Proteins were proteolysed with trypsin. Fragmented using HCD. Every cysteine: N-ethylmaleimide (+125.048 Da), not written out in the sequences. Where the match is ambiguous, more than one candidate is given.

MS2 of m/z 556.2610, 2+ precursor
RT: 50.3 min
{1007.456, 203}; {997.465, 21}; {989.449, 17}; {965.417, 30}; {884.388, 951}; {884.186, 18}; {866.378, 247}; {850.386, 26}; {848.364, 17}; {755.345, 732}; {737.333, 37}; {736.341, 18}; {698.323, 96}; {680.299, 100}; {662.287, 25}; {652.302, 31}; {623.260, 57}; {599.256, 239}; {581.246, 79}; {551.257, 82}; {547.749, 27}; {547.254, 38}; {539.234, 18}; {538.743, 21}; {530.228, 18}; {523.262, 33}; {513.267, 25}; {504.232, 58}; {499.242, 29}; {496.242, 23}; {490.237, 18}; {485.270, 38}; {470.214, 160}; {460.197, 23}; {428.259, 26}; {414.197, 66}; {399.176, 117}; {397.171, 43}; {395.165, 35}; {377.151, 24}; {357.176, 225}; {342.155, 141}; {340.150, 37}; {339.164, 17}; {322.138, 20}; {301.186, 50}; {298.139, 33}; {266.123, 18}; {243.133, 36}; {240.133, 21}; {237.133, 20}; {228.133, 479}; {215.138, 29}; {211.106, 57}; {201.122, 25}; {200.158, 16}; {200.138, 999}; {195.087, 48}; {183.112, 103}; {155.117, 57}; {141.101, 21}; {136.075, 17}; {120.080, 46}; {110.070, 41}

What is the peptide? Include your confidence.
NLEGVEAGHW
Confidence in the match: 99%

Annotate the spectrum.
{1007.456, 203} ?; {997.465, 21} y_9; {989.449, 17} ?; {965.417, 30} ?; {884.388, 951} y_8; {884.186, 18} ?; {866.378, 247} y_8-H2O; {850.386, 26} ?; {848.364, 17} ?; {755.345, 732} y_7; {737.333, 37} y_7-H2O; {736.341, 18} ?; {698.323, 96} y_6; {680.299, 100} ?; {662.287, 25} ?; {652.302, 31} ?; {623.260, 57} ?; {599.256, 239} y_5; {581.246, 79} y_5-H2O; {551.257, 82} ?; {547.749, 27} precursor-NH3++; {547.254, 38} precursor-H2O++; {539.234, 18} ?; {538.743, 21} ?; {530.228, 18} ?; {523.262, 33} ?; {513.267, 25} b_5; {504.232, 58} ?; {499.242, 29} y_9++; {496.242, 23} b_5-NH3; {490.237, 18} y_9-H2O++; {485.270, 38} a_5; {470.214, 160} y_4; {460.197, 23} ?; {428.259, 26} ?; {414.197, 66} b_4; {399.176, 117} y_3; {397.171, 43} b_4-NH3; {395.165, 35} int. EAGH; {377.151, 24} ?; {357.176, 225} b_3; {342.155, 141} y_2; {340.150, 37} b_3-NH3; {339.164, 17} b_3-H2O; {322.138, 20} ?; {301.186, 50} ?; {298.139, 33} ?; {266.123, 18} int. AGH; {243.133, 36} int. LE; {240.133, 21} ?; {237.133, 20} ?; {228.133, 479} b_2; {215.138, 29} int. LE-CO; {211.106, 57} b_2-NH3; {201.122, 25} ?; {200.158, 16} ?; {200.138, 999} a_2; {195.087, 48} int. GH; {183.112, 103} ?; {155.117, 57} ?; {141.101, 21} ?; {136.075, 17} ?; {120.080, 46} ?; {110.070, 41} imm. H